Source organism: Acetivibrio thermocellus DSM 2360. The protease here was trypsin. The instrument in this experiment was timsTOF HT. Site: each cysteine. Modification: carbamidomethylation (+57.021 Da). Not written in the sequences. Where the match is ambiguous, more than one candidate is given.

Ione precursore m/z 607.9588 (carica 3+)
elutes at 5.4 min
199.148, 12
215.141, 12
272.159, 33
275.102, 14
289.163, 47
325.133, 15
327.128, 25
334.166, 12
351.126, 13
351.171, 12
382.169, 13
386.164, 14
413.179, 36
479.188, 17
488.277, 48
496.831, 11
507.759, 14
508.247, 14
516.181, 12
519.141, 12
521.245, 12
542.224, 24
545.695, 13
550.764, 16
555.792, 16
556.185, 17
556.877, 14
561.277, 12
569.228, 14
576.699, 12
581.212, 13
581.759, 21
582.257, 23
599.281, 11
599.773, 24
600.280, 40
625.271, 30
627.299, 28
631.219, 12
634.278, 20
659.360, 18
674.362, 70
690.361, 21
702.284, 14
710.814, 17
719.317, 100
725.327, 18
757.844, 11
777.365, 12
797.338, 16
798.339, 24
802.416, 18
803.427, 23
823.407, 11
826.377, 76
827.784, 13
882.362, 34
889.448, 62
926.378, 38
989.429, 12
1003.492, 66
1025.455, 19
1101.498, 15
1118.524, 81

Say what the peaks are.
ion	m/z
b_3	272.159
y_2	289.163
int. STSH	413.179
y_9^2	581.759
y_9^2 isotope	582.257
y_10^2	625.271
y_5	634.278
y_12-17^2	710.814
y_12^2	719.317
y_6	797.338
y_14^2	826.377
y_7	926.378
y_8	1025.455

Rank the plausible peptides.
GITISTSHVEYETDNR, 99%

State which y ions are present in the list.
y2, y5, y6, y7, y8, y9, y10, y12 and y14.